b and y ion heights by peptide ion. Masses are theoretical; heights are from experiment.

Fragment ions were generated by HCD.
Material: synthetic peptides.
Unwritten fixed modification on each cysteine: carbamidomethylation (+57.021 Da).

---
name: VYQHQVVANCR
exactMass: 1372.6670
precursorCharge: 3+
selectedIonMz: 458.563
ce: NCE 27
ms2:
  520.230: 100  # y(4)
  637.807: 78  # y(10)(2+)
  619.298: 65  # y(5)
  492.246: 49  # y(8)(2+)
  846.425: 31  # y(7)
  755.383: 30  # b(6)
  718.366: 27  # y(6)
  656.315: 25  # b(5)
  449.193: 23  # y(3)
  556.275: 15  # y(9)(2+)
  263.139: 11  # b(2)
  983.484: 11  # y(8)
  328.661: 8  # b(5)(2+)
  378.195: 8  # b(6)(2+)
  335.150: 5  # y(2)
  310.153: 4  # y(5)(2+)
  175.119: 3  # y(1)
  260.618: 3  # y(4)(2+)
  528.257: 3  # b(4)
  854.452: 3  # b(7)

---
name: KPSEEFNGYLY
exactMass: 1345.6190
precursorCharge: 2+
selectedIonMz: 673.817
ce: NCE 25
ms2:
  1052.468: 100  # b(9)
  295.165: 56  # y(2)
  182.081: 53  # y(1)
  1165.552: 37  # b(10)
  889.405: 36  # b(8)
  583.280: 13  # b(10)(2+)
  526.738: 12  # b(9)(2+)
  445.206: 9  # b(8)(2+)
  832.384: 6  # b(7)
  718.341: 5  # b(6)
  571.272: 3  # b(5)
  1034.447: 3  # y(8)
  226.155: 2  # b(2)
  416.695: 2  # b(7)(2+)
  442.230: 2  # b(4)
  905.404: 2  # y(7)
  458.229: 1  # y(3)
  515.250: 1  # y(4)

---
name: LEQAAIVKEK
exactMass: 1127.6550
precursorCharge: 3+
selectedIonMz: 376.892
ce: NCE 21
ms2:
  508.293: 100  # y(9)(2+)
  443.771: 85  # y(8)(2+)
  243.134: 55  # b(2)
  503.319: 54  # y(4)
  687.440: 25  # y(6)
  616.403: 24  # y(5)
  758.477: 24  # y(7)
  404.250: 22  # y(3)
  379.742: 19  # y(7)(2+)
  513.267: 16  # b(5)
  308.705: 10  # y(5)(2+)
  442.230: 10  # b(4)
  344.224: 9  # y(6)(2+)
  147.113: 7  # y(1)
  252.163: 6  # y(4)(2+)
  276.155: 6  # y(2)
  626.351: 3  # b(6)

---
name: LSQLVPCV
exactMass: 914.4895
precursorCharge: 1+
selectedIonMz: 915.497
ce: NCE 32
ms2:
  375.170: 100  # y(3)
  329.182: 67  # b(3)
  442.266: 38  # b(4)
  278.117: 22  # y(2)
  541.334: 10  # b(5)
  201.123: 8  # b(2)
  474.238: 6  # y(4)
  798.418: 2  # b(7)
  587.322: 1  # y(5)

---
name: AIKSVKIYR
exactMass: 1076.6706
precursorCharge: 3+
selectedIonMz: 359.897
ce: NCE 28
ms2:
  447.282: 100  # y(7)(2+)
  451.266: 62  # y(3)
  765.462: 53  # y(6)
  338.182: 44  # y(2)
  175.119: 39  # y(1)
  579.361: 28  # y(4)
  503.824: 24  # y(8)(2+)
  383.235: 22  # y(6)(2+)
  678.430: 19  # y(5)
  185.128: 9  # b(2)
  290.184: 7  # y(4)(2+)
  226.137: 5  # y(3)(2+)
  400.255: 5  # b(4)
  499.324: 5  # b(5)
  339.719: 3  # y(5)(2+)
  627.419: 3  # b(6)
  893.557: 2  # y(7)
  313.223: 1  # b(3)

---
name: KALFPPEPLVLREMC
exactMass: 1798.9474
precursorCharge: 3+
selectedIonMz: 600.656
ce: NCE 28
ms2:
  509.265: 100  # y(8)(2+)
  783.440: 97  # b(7)
  807.385: 95  # y(6)
  708.317: 80  # y(5)
  460.292: 77  # b(4)
  1017.522: 52  # y(8)
  179.048: 46  # y(1)
  557.345: 42  # b(5)
  595.233: 30  # y(4)
  670.839: 26  # y(11)(2+)
  920.469: 26  # y(7)
  279.176: 20  # b(5)(2+)
  993.577: 18  # b(9)
  440.750: 16  # b(8)(2+)
  811.460: 14  # b(14)(2+)
  327.702: 9  # b(6)(2+)
  392.224: 9  # b(7)(2+)
  404.196: 6  # y(6)(2+)
  497.292: 6  # b(9)(2+)
  745.940: 6  # b(13)(2+)
  310.089: 5  # y(2)
  313.223: 5  # b(3)
  681.419: 4  # b(12)(2+)
  546.826: 3  # b(10)(2+)
  1092.645: 3  # b(10)
  1146.565: 3  # y(9)
  354.662: 2  # y(5)(2+)
  654.397: 2  # b(6)
  880.493: 2  # b(8)
  1243.617: 2  # y(10)
  200.139: 1  # b(2)
  439.132: 1  # y(3)
  622.312: 1  # y(10)(2+)

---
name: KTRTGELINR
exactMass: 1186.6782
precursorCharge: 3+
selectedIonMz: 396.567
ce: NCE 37
ms2:
  530.299: 100  # y(9)(2+)
  402.246: 45  # y(3)
  175.119: 38  # y(1)
  289.162: 27  # y(2)
  802.442: 25  # y(7)
  515.330: 17  # y(4)
  701.394: 15  # y(6)
  479.775: 11  # y(8)(2+)
  673.363: 8  # b(6)

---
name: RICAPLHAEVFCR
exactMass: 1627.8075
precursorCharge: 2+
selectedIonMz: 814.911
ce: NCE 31
ms2:
  524.771: 100  # b(9)(2+)
  175.119: 89  # y(1)
  581.286: 72  # y(4)
  1048.536: 56  # b(9)
  1128.562: 56  # y(9)
  574.306: 50  # b(10)(2+)
  1472.714: 44  # y(12)
  501.260: 28  # b(4)
  711.397: 28  # b(6)
  781.366: 28  # y(6)
  848.456: 28  # b(7)
  1359.630: 28  # y(11)
  424.732: 22  # b(7)(2+)
  736.860: 22  # y(12)(2+)
  918.425: 22  # y(7)
  1199.599: 22  # y(10)
  460.250: 17  # b(8)(2+)
  647.840: 17  # b(11)(2+)
  919.493: 17  # b(8)
  1031.509: 17  # y(8)
  1147.604: 17  # b(10)
  1454.703: 17  # b(12)
  335.150: 11  # y(2)
  430.223: 11  # b(3)
  482.218: 11  # y(3)
  564.785: 11  # y(9)(2+)
  600.303: 11  # y(10)(2+)
  680.318: 11  # y(11)(2+)
  727.855: 11  # b(12)(2+)
  1294.672: 11  # b(11)

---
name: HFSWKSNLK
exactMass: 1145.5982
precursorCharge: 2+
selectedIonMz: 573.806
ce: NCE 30
ms2:
  862.478: 100  # y(7)
  285.135: 91  # b(2)
  1009.547: 62  # y(8)
  147.113: 36  # y(1)
  505.277: 26  # y(8)(2+)
  461.272: 19  # y(4)
  775.446: 16  # y(6)
  589.367: 10  # y(5)
  372.167: 8  # b(3)
  887.416: 7  # b(7)
  260.197: 6  # y(2)
  500.754: 6  # b(8)(2+)
  558.246: 6  # b(4)
  374.240: 5  # y(3)

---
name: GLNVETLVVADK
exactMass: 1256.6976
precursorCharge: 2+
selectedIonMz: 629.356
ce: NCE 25
ms2:
  874.488: 100  # y(8)
  285.156: 43  # b(3)
  745.445: 41  # y(7)
  973.556: 32  # y(9)
  1087.599: 23  # y(10)
  384.224: 18  # b(4)
  432.245: 18  # y(4)
  171.113: 16  # b(2)
  333.177: 16  # y(3)
  531.314: 14  # y(5)
  544.303: 13  # y(10)(2+)
  644.398: 12  # y(6)
  262.140: 5  # y(2)
  513.267: 5  # b(5)
  826.467: 4  # b(8)
  147.113: 3  # y(1)
  600.845: 2  # y(11)(2+)
  614.314: 2  # b(6)
  727.398: 2  # b(7)
  925.535: 2  # b(9)
  487.282: 1  # y(9)(2+)

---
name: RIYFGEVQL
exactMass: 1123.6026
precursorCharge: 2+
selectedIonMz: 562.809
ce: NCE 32
ms2:
  766.388: 100  # b(6)
  865.457: 29  # b(7)
  637.346: 11  # b(5)
  993.515: 10  # b(8)
  580.324: 9  # b(4)
  132.102: 7  # y(1)
  260.160: 7  # y(2)
  433.256: 5  # b(3)
  270.192: 1  # b(2)
  319.176: 1  # b(5)(2+)
  383.698: 1  # b(6)(2+)

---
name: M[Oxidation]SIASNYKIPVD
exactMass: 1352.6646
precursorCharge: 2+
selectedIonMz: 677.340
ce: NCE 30
ms2:
  330.166: 100  # y(3)
  348.159: 68  # b(3)
  235.075: 50  # b(2)
  1024.513: 45  # b(9)
  1006.520: 30  # y(9)
  783.334: 12  # b(7)
  419.196: 11  # b(4)
  443.250: 11  # y(4)
  571.345: 9  # y(5)
  935.483: 9  # y(8)
  233.113: 8  # y(2)
  561.287: 6  # b(10)(2+)
  734.408: 6  # y(6)
  848.451: 6  # y(7)
  134.045: 4  # y(1)
  610.821: 4  # b(11)(2+)
  1119.604: 4  # y(10)
  503.764: 3  # y(9)(2+)
  512.760: 3  # b(9)(2+)